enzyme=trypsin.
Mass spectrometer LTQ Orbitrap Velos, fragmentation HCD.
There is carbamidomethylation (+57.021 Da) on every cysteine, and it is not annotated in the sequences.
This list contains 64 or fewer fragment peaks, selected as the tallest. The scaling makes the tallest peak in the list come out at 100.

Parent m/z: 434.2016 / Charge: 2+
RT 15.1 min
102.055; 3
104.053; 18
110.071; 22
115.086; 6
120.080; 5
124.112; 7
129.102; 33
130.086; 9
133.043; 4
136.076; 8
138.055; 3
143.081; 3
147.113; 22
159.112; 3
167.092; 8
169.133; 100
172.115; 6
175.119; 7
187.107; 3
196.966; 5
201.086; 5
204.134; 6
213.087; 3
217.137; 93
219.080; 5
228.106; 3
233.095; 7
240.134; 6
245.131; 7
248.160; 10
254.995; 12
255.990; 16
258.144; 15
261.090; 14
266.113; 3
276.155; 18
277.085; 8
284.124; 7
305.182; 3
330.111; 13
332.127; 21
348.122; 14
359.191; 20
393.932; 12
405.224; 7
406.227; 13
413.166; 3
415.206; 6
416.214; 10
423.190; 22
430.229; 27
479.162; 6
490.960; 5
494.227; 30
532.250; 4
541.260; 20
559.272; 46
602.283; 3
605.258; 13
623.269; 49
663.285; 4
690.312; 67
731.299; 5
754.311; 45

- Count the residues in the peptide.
  The peptide has 7 residues.

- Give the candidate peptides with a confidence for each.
  IMEAM[Oxidation]EK (99%)

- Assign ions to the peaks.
  102.06 immonium E; 104.05 immonium M; 129.10 y1-18; 130.09 y1-17; 147.11 y1; 217.14 a2; 245.13 b2; 258.14 y2-18; 276.16 y2; 330.11 int(EAM[Oxidation]-18); 332.13 int(MEA); 348.12 int(EAM[Oxidation]); 359.19 y3-64; 423.19 y3; 430.23 y4-64; 479.16 int(MEAM[Oxidation]); 494.23 y4; 559.27 y5-64; 605.26 y5-18; 623.27 y5; 690.31 y6-64; 754.31 y6